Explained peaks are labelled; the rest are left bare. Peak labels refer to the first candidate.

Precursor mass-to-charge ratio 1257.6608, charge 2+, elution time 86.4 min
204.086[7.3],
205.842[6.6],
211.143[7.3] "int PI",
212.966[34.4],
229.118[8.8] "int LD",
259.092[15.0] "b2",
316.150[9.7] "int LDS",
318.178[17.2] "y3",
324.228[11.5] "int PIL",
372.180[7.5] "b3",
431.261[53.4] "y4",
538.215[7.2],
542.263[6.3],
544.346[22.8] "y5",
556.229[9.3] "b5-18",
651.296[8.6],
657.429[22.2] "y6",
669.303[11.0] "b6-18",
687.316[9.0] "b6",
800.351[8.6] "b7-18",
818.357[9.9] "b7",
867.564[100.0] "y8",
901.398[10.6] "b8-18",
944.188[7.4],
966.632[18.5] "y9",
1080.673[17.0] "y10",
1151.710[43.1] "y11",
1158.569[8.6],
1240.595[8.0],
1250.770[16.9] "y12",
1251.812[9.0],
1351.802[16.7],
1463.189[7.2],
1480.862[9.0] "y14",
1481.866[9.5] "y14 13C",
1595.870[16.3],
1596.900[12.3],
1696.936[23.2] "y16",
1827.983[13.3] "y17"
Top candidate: EELDSLMTDETVANVPILILGNK (prob. 90%)
Modified residues: none
Molecular formula: C109H184N26O39S
Explained intensity: 76%
Backbone bonds with an ion: 14 of 22
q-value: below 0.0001
From protein: Small COPII coat GTPase SAR1B (SAR1B, Q3T0T7)
Residues: 113-135
Organism: Bos taurus
Order not fixed by the main ion series: D4-L6, T8-D9, E10-T11, P16-I17, G21-K23

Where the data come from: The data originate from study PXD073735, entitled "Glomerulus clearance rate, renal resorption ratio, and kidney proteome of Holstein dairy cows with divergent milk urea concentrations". The analysed material came from Bos taurus. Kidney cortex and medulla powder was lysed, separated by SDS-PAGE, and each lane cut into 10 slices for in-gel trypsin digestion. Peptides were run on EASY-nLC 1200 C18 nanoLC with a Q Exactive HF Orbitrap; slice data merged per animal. Sample details: strain: German Holstein; material: kidney cortex and medulla; medium: total mixed ration, 15% crude protein. The protein sample was treated with trypsin for digestion. Acquisition was done on Q Exactive HF.